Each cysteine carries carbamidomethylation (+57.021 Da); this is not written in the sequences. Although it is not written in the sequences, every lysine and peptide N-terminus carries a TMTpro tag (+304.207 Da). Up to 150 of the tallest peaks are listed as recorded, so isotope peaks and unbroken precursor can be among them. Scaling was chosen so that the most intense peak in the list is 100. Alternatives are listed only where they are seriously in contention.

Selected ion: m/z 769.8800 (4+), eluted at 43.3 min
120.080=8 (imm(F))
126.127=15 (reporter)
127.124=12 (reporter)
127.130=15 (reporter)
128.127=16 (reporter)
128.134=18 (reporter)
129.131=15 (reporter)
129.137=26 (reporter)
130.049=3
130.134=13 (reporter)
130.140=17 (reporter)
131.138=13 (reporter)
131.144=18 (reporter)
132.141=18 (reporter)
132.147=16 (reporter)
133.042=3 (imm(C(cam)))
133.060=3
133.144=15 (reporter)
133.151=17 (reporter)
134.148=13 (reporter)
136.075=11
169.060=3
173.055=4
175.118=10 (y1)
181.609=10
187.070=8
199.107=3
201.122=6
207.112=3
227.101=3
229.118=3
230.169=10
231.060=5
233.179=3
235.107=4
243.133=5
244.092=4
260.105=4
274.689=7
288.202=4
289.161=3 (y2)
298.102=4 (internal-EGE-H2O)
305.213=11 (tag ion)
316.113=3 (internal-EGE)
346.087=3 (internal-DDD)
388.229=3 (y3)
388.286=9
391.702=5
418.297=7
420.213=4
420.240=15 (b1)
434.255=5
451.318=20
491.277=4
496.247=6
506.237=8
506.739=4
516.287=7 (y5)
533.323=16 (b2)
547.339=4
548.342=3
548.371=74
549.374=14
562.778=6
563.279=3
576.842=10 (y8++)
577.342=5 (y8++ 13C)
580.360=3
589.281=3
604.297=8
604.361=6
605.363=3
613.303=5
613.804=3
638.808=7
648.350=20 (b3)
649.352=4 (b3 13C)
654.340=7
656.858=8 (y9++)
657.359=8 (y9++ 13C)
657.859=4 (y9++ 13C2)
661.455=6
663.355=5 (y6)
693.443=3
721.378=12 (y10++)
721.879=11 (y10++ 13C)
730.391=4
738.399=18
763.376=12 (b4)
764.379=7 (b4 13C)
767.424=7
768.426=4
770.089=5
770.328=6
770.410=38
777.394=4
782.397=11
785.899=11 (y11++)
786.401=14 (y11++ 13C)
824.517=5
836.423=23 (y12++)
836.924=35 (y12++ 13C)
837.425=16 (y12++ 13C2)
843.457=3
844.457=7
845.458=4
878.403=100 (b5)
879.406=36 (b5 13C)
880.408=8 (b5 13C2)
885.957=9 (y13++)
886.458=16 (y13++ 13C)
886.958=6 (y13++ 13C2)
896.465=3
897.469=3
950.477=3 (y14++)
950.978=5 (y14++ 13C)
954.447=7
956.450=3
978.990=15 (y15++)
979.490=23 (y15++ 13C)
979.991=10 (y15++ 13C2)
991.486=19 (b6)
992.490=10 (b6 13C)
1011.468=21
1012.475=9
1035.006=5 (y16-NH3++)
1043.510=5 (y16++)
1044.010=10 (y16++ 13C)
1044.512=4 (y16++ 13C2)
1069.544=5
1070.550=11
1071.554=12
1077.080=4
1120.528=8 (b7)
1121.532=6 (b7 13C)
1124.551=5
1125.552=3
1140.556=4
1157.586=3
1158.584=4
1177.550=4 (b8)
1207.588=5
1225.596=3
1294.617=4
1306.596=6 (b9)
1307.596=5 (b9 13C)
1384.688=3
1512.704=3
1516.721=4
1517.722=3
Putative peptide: DIDDDLEGEVTEECGKFGAVNR 99%
Mass error: -1.4 ppm
Cleavages seen: 19 of 21
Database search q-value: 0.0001
Protein: Poly(U)-binding-splicing factor PUF60 (PUF60, Q9UHX1)
Position in protein: 474-495
Order not fixed by the main ion series: G15-K16, G18-A19

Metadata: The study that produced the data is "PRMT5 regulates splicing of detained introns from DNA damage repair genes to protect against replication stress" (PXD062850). Organism(s): Homo sapiens. Experimental condition: material: Merkel cell carcinoma cells. For digestion, trypsin was used. Fragment spectra were generated by HCD and measured on Orbitrap Eclipse.